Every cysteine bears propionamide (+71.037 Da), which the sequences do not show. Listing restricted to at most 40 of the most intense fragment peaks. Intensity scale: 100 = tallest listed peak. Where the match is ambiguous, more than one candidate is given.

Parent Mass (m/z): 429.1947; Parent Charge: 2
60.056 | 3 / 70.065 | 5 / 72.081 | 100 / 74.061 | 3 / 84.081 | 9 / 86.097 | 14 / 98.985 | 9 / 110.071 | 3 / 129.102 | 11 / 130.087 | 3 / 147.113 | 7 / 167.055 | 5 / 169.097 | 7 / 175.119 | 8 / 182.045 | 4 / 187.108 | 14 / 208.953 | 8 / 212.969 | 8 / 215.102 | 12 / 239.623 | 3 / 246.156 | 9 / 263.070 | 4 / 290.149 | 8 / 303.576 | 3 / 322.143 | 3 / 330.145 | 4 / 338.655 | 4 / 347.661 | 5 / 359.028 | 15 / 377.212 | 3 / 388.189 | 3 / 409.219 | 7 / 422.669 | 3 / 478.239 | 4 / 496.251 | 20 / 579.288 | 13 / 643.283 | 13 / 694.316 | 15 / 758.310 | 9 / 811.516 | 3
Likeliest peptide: VDM[Oxidation]SYAR (confidence 0.99)
Mods: oxidation on M3
Monoisotopic mass: 856.3749 Da
Precursor mass error: -0.1 ppm
Cleavages seen: 6 of 6
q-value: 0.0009
Protein match: Prostaglandin reductase-3 (PTGR3, Q24K16)
Protein positions: 13-19
Observed mass: 856.375 Da
Specificity: one end was not made by the enzyme
Stretches of unproven order: none
Fragment annotation: Imm-V 72.081; y1 175.119; a2 187.108; b2 215.102; y4-H2O^2+ 239.623; y2 246.156; int(DM[Oxidation]) 263.070; y5-CH4SO^2+ 290.149; y5^2+ 322.143; y3 409.219; y4-H2O 478.239; y4 496.251; y5-CH4SO 579.288; y5 643.283; y6-CH4SO 694.316; y6 758.310

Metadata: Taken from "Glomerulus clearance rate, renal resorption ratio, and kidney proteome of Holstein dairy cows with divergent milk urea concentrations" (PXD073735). The origin of the sample is Bos taurus. The sample: strain: German Holstein; material: kidney cortex and medulla; medium: total mixed ration, 15% crude protein. Proteins were subjected to digestion with trypsin. Acquired on Q Exactive HF.